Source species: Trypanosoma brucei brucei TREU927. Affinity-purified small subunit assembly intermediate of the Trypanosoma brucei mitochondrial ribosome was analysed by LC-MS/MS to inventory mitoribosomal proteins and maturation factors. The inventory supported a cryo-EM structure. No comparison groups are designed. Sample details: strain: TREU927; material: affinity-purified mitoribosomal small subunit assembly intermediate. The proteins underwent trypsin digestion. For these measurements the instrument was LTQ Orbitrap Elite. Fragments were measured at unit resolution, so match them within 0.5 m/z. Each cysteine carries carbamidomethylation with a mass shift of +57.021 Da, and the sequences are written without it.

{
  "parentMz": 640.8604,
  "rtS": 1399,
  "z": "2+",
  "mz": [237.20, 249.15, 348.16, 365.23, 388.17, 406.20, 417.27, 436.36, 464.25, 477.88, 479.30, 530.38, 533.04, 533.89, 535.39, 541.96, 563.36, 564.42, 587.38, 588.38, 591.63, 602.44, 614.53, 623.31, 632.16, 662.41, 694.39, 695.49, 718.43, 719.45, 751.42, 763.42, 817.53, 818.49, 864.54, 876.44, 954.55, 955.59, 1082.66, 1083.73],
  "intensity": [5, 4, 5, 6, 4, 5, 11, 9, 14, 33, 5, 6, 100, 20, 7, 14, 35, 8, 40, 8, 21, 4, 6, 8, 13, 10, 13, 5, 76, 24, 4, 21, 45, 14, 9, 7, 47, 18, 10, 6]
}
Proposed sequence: VVQHVMGILER 99%
Chemical formula: C56H97N17O15S
Theoretical neutral mass: 1279.7071 Da
Cleavages seen: 8 of 10
Source protein: Kinetoplast ribosomal PPR-repeat containing protein 3 (Tb04.3I12.210, Q583F7)
Location: 278-288
Order not shown by the fragments: L9-R11
Assignments: {"y3": 417.27, "a4": 436.36, "b4": 464.25, "y8++": 477.88, "y4": 530.38, "y9-H2O++": 533.04, "a5": 535.39, "y9++": 541.96, "b5": 563.36, "b5 M+1": 564.42, "y5": 587.38, "y5 M+1": 588.38, "y10++": 591.63, "p-H2O++": 632.16, "b6": 694.39, "b6 M+1": 695.49, "y6": 718.43, "y6 M+1": 719.45, "b7": 751.42, "y7": 817.53, "y7 M+1": 818.49, "b8": 864.54, "y8": 954.55, "y8 M+1": 955.59, "y9": 1082.66, "y9 M+1": 1083.73}